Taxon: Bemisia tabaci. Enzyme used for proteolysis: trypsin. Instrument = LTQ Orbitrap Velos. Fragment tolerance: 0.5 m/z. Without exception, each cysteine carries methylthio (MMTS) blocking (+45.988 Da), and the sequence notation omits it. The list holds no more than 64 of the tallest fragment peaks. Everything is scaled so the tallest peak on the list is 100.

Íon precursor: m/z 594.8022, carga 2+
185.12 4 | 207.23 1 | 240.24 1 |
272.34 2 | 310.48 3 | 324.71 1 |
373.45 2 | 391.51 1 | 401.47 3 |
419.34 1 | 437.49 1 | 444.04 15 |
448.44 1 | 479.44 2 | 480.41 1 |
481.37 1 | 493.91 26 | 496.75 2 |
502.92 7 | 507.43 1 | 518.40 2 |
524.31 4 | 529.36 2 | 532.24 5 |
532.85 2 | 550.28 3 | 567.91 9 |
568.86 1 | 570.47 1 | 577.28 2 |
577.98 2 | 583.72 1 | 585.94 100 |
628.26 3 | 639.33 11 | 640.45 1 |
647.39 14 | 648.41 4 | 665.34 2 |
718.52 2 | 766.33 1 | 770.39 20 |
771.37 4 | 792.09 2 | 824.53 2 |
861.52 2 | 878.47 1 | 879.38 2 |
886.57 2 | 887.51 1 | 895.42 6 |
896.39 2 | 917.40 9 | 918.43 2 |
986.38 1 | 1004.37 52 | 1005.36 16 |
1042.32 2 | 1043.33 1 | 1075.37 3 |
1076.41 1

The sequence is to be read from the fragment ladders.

From precursor m/z 594.8022 and charge 2+, the neutral mass comes to 1187.590 Da.

y series, reading in from the C-terminus, initial value water plus a proton (19.018):
y ion 524.31: +505.29 = unidentified residues
y ion 639.33: +115.02 = D
y ion 770.39: +131.06 = M
y ion 917.40: +147.01 = F
y ion 1004.37: +86.97 = S
y ion 1075.37: +71.00 = A
Interval from the last y ion to the full peptide (MH+): 113.23 = L/I

From a start of one proton (1.007), the b ions read from the N-terminal end:
b2 185.12: +184.11 = tentatively A + L/I, or P + S, order unknown
b3 272.34: +87.22 = S
b5 550.28: +277.94 = tentatively C(+45.99) + E, or D + Y, or F + M, or M + M(+15.99), order unknown
b ion 879.38: +329.10 = unidentified residues
From the last b ion to the whole peptide (MH+, less water): 291.21 = tentatively K/Q + Y, order unknown

Across the two ladders, b 879.38 to the complement of y 524.31: 214.09 = tentatively D + V, or L/I + T, order unknown

Together the steps give LASFMD(214.09 Da)(291.21 Da), with each open stretch written as its mass. L stands for leucine or isoleucine, which have the same mass.

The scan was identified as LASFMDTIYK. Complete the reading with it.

TI accounts for the 214.09 gap (calc. 214.132).
YK accounts for the 291.21 gap (calc. 291.158).
Calculated mass 1187.590 Da; observed 1187.590 Da.

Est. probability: 99%
Peak assignments:
524.31	y4
639.33	y5
770.39	y6
917.40	y7
1004.37	y8
502.92	y8++
1075.37	y9
185.12	b2
272.34	b3
550.28	b5
879.38	b8
493.91	y8-H2O++
532.24	b5-H2O
647.39	b6-H2O
585.94	p-H2O++
640.45	y5 M+1
648.41	b6-H2O M+1
771.37	y6 M+1
918.43	y7 M+1
1005.36	y8 M+1
1076.41	y9 M+1